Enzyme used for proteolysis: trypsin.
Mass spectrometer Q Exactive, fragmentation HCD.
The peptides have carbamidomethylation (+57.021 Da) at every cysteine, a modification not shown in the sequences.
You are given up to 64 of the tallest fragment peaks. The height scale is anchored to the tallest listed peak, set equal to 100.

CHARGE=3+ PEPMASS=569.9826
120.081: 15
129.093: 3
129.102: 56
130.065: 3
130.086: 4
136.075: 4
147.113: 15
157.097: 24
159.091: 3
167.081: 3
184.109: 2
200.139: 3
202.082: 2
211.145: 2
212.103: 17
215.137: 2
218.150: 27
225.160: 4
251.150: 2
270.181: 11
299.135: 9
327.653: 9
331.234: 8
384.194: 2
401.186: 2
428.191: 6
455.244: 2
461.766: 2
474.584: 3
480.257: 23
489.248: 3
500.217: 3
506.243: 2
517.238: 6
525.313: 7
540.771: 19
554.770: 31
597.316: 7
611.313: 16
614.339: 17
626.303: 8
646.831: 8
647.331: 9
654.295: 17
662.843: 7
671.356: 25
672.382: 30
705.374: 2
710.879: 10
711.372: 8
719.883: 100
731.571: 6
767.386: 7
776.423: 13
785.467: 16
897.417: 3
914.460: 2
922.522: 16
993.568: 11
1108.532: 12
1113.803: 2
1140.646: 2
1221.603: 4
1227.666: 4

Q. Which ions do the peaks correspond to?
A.
120.081	F immonium
129.102	a2
130.086	y1-NH3
147.113	y1
157.097	b2
184.109	internal PN-CO
200.139	y2-H2O
202.082	internal NS
211.145	internal IP
212.103	internal PN
218.150	y2
251.150	internal HI
270.181	b3
299.135	internal PNS
331.234	y3
461.766	y8++
480.257	y13+++
517.238	internal PNSFA
525.313	y5
614.339	y11++
654.295	internal PNSFAH
662.843	y12-NH3++
671.356	y12++
672.382	y6
710.879	y13-H2O++
711.372	y13-NH3++
719.883	y13++
776.423	y14++
785.467	y7
922.522	y8
993.568	y9
1227.666	y11

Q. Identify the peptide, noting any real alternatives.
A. GVIPNSFAHIFGHIAK (very strong, 99%)